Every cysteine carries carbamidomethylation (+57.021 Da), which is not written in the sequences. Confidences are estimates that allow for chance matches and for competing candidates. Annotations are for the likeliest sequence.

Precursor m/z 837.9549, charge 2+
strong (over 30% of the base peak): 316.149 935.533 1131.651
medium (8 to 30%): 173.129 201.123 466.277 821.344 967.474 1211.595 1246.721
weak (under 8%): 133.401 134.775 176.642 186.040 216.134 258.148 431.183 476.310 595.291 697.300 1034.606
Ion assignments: 466.277 = y(4), 935.533 = y(9), 1034.606 = y(10), 1131.651 = y(11), 201.123 = b(2), 316.149 = b(3), 173.129 = a(2)
First choice: SLDLDPVPLATSPPPR [high, 90%]
Mods: none; Chemical formula: C75H123N19O24; Precursor error: -2.1 ppm; Matched intensity: 70%; Backbone bonds with an ion: 6 of 15; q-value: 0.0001; Protein match: Palmitoyltransferase (LOC113506488, A0A7E5WXV6); Residues: 350-365; Observed mass: 1673.895 Da

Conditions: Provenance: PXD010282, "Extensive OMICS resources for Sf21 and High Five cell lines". The study's record names Spodoptera frugiperda and Trichoplusia ni. Experimental condition: strain: High Five; material: cells; extract: tryptic peptides, high pH reversed-phase prefractionated; method: MaxQuant Andromeda peak list, HCD FTMS. Protein digestion was performed with trypsin. Charge deconvolution was applied to those fragments whose charge was readable.